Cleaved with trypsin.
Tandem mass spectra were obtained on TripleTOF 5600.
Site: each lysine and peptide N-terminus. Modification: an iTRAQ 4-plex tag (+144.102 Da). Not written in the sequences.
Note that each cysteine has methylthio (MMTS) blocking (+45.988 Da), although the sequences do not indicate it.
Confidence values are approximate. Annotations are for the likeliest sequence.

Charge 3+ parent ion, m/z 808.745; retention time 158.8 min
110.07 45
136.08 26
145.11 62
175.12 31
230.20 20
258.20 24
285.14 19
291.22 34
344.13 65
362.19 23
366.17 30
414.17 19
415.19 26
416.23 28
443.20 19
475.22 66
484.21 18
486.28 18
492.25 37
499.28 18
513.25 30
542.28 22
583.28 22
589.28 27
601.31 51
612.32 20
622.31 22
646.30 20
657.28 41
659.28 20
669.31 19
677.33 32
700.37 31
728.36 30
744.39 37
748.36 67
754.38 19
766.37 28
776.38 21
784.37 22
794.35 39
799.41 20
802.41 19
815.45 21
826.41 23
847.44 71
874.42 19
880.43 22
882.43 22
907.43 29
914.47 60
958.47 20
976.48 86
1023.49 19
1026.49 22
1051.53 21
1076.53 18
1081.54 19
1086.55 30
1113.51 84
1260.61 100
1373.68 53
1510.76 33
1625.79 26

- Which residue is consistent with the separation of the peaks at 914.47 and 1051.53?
  Difference 137.06, in line with histidine (H) (residue mass 137.06).

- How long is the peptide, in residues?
  The peptide has 20 residues.

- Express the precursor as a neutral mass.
  2423.213 Da, found by subtracting 1.00728 from the m/z and multiplying the difference by 3.

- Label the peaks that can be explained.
  110.07: Imm-H; 175.12: y1; 230.20: a1; 258.20: b1; 344.13: int(PMD); 366.17: y7-NH3^2+; 443.20: int(PMDV); 475.22: y4-NH3; 492.25: y4; 589.28: y5-NH3; 601.31: b4; 622.31: y11-NH3^2+; 657.28: int(PMDVVD); 677.33: y6; 748.36: y7; 847.44: y8; 914.47: b7; 958.47: y9-H2O; 976.48: y9; 1026.49: y18-H2O^2+; 1051.53: b8; 1260.61: y11; 1373.68: y12; 1510.76: y13; 1625.79: y14

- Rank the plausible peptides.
  LPMDVVDHLFHEVAANPGYR, probability 99%

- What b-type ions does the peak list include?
  b1, b4, b7 and b8.